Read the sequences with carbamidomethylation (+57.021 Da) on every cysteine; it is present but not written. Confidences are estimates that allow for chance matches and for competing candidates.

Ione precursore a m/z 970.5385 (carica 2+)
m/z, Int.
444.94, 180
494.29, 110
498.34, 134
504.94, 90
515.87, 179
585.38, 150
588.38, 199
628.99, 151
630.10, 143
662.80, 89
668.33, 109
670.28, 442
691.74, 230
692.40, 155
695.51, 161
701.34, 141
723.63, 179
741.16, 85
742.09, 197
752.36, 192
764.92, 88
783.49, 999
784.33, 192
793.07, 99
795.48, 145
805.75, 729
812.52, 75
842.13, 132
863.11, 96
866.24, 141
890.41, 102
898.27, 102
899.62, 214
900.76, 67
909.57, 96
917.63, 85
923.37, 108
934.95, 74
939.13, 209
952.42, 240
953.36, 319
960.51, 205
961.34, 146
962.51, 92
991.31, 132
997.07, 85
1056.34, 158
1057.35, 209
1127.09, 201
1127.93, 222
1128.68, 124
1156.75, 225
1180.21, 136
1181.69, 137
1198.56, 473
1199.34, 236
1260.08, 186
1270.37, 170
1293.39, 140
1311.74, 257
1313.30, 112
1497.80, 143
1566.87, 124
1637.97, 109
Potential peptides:
  SELIDAIAASADIPKAAAGR: 90%
Molecular formula: C83H142N24O29
Calculated mass: 1939.0375 Da
Precursor mass error: +12.9 ppm
Explained intensity: 44%
Bond coverage: 11 of 19
Precursor neutral mass: 1939.062 Da
Labelled peaks:
- 444.94: y5
- 628.99: b6
- 670.28: y7
- 742.09: b7
- 783.49: y8
- 784.33: y8 isotope
- 805.75: y17^2+
- 866.24: b9-H2O
- 898.27: y9
- 952.42: y10-NH3
- 953.36: b10-H2O
- 1056.34: y11
- 1198.56: y13
- 1270.37: b13
- 1311.74: y14
- 1497.80: y16
- 1566.87: b16
- 1637.97: b17

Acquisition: Proteins were subjected to digestion with trypsin. Instrument and fragmentation method: LTQ Orbitrap, CID. Fragment masses are of low resolution, good to about 0.5 m/z.